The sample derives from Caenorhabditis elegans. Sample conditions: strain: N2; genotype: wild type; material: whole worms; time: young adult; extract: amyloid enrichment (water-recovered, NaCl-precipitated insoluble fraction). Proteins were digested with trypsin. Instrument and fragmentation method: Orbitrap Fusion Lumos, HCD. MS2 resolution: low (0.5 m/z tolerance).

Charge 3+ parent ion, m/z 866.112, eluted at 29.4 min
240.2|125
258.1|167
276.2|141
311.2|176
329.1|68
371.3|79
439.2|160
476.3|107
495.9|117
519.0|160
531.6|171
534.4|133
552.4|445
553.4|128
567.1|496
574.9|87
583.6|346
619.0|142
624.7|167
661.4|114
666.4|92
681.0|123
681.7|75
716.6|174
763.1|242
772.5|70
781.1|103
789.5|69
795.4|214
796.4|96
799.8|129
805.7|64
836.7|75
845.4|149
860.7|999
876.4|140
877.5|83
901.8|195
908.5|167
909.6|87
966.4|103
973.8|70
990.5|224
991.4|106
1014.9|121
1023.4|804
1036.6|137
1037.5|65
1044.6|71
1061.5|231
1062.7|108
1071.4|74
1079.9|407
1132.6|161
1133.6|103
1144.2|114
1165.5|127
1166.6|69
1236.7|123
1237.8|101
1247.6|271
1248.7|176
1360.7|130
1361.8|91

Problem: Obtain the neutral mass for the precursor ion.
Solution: 2595.314 Da, calculated as (m/z − 1.00728) × 3.

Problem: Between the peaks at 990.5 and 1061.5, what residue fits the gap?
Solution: Difference 71.0, in line with alanine (A) (residue mass 71.0).

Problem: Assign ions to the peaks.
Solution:
276.2,y2
476.3,y4
661.4,y6
789.5,y7
876.4,y8
990.5,y9
495.9,y9²⁺
1061.5,y10
531.6,y10²⁺
1132.6,y11
567.1,y11²⁺
1247.6,y12
624.7,y12²⁺
1360.7,y13
681.0,y13²⁺
716.6,y14²⁺
781.1,y15²⁺
901.8,y17²⁺
966.4,y18²⁺
1023.4,y19²⁺
1079.9,y20²⁺
805.7,y22³⁺
311.2,b3
439.2,b4
552.4,b5
666.4,b6
795.4,b7
908.5,b8
1036.6,b9
519.0,b9²⁺
1165.5,b10
583.6,b10²⁺
1236.7,b11
619.0,b11²⁺
258.1,y2-H2O
371.3,y3-H2O
1044.6,y10-NH3
553.4,b5 isotope
796.4,b7 isotope
877.5,y8 isotope
909.6,b8 isotope
991.4,y9 isotope
1037.5,b9 isotope
1062.7,y10 isotope
1133.6,y11 isotope
1166.6,b10 isotope
1237.8,b11 isotope
1248.7,y12 isotope
1361.8,y13 isotope

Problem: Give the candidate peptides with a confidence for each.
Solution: [-17.0265]-QAQKINELQEALDAANSKNASLEK, confident

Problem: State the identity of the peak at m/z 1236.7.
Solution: The peak at m/z 1236.7 belongs to b11, i.e. the first 11 residues (QAQKINELQEA), charge 1+.

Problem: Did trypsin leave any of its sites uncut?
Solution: Missed cleavages: 2; C-terminal to K4 and K18.

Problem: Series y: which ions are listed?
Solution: y2, y4, y6, y7, y8, y9, y10, y11, y12, y13, y14, y15, y17, y18, y19, y20 and y22.